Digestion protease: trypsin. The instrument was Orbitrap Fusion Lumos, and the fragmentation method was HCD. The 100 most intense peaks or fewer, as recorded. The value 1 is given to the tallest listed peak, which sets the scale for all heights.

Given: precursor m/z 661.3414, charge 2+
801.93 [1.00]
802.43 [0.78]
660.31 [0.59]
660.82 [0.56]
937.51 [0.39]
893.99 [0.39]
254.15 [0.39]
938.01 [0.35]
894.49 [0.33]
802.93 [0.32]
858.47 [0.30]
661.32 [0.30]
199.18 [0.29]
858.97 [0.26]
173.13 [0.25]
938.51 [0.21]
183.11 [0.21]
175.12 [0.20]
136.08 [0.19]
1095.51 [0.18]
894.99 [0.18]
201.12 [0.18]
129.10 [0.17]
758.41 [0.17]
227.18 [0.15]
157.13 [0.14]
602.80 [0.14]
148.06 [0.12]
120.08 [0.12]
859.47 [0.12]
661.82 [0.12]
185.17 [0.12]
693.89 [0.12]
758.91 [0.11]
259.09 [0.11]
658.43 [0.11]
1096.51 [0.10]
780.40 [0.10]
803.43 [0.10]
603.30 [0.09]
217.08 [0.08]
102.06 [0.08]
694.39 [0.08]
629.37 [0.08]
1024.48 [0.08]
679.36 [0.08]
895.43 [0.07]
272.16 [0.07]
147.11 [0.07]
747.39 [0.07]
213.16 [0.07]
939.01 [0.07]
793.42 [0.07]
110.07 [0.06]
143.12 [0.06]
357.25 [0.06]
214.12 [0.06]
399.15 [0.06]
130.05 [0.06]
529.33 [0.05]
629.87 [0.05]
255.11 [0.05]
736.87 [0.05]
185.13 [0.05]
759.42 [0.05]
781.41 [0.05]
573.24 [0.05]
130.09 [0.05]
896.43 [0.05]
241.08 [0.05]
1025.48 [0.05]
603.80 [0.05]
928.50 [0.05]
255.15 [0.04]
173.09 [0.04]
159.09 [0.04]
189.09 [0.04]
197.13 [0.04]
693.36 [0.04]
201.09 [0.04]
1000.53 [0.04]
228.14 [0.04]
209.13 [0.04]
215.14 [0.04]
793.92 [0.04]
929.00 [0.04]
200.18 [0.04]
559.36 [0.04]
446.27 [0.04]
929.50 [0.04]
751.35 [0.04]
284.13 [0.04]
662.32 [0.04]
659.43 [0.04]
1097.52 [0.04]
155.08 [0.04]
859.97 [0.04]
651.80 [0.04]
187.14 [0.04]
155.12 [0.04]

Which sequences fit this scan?
LIAEDTGLNYGR
Match confidence: secure

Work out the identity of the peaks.
imm E	102.06
imm Y	136.08
y1	175.12
a2	199.18
a2 isotope	200.18
b2	227.18
y6	679.36
y7	780.40
y7 isotope	781.41
y8	895.43
y8 isotope	896.43
y9	1024.48
y9 isotope	1025.48
y10	1095.51
y10 isotope	1096.51
y10 2nd isotope	1097.52

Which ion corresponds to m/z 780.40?
That peak, m/z 780.40, is y7: the last 7 residues (TGLNYGR), charge 1+.

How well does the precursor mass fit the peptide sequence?
The computed m/z is 661.3410; the error is therefore +0.7 ppm.

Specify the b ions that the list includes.
b2.

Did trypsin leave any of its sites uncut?
No, none.